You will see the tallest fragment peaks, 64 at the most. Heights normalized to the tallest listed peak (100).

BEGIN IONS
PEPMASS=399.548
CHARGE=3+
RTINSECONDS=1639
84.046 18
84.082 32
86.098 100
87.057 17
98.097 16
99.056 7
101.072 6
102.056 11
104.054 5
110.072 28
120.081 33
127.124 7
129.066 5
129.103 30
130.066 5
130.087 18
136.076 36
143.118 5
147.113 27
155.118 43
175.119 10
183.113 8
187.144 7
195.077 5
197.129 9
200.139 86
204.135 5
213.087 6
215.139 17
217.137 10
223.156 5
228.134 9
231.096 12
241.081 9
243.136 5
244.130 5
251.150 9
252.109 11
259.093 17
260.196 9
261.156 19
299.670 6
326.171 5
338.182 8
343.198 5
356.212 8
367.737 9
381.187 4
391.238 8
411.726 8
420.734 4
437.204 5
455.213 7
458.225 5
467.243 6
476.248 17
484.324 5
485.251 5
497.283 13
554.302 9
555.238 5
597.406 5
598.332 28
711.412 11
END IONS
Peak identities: y1 +K (147.11) | y2 +N (261.16) | y4 +VH (497.28) | y5 +T (598.33) | y5^2 (299.67) | y6 +I (711.41) | y6^2 (356.21) | y7^2 +E (420.73) | y8^2 +E (485.25) | b2 +[Carbamidomethyl]-GL (228.13) | y1-H2O (129.10) | y1-NH3 (130.09) | y2-NH3 (244.13) | y3-NH3 (381.19) | y7-H2O^2 (411.73) | y8-H2O^2 (476.25) | a1 (87.06) | a2 (200.14) | internal IT-CO (187.14) | internal IT-H2O (197.13) | internal IT (215.14) | internal EE-CO (231.10) | internal EE-H2O (241.08) | internal LE (243.14) | internal HN (252.11) | internal EE (259.09) | internal TVH (338.18) | immonium E-H2O (84.05) | immonium K-NH3 (84.08) | immonium L/I (86.10) | immonium E (102.06) | immonium H (110.07)
First choice: [Carbamidomethyl]-GLEEITVHNK
Conf.: favoured

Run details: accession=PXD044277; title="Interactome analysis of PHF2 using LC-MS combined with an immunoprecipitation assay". Species: Homo sapiens. Experimental condition: strain: HepG2; material: cells; genotype: overexpression of Flag/SBP-tagged PHF2; extract: anti-Flag affinity pull-down; treatment: bait: Flag/SBP-PHF2. The sample was digested using trypsin. Instrument and fragmentation method: Q Exactive, HCD.